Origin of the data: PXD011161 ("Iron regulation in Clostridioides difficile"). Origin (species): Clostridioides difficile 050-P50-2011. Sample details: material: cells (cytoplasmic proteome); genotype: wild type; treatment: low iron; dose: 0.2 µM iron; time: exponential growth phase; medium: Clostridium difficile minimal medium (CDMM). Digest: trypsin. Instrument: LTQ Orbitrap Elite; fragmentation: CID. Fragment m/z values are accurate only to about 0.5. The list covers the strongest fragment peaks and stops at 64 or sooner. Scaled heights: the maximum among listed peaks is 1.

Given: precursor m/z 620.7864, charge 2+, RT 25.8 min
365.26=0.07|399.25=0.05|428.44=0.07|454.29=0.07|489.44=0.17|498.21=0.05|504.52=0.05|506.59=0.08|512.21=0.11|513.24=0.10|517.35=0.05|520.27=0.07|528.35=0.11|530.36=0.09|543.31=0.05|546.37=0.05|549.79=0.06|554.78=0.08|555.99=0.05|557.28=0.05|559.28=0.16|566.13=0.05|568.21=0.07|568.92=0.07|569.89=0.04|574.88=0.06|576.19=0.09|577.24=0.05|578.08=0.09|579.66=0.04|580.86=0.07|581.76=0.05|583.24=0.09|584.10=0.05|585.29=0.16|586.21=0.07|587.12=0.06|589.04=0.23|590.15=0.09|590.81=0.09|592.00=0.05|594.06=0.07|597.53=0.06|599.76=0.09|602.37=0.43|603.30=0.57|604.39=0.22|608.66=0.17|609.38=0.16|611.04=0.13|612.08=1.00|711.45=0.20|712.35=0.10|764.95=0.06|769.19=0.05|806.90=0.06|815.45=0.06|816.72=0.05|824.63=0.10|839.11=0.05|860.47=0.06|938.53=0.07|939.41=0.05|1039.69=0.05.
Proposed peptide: SNTNLQAMM[Oxidation]SK
Conf.: 0.55
Lower-ranked matches: SNTNLQAM[Oxidation]MSK (prob. 0.45)
Neutral mass: 1239.558 Da
Fragment matches for the first candidate: prec-H2O^2 (612.08), y6 (711.45), y4 (512.21), y7 (824.63), y6 isotope (712.35), b5 (530.36), y5 (583.24), y8 (938.53), b8 (860.47), b4-H2O (399.25), y8 isotope (939.41), y9 (1039.69)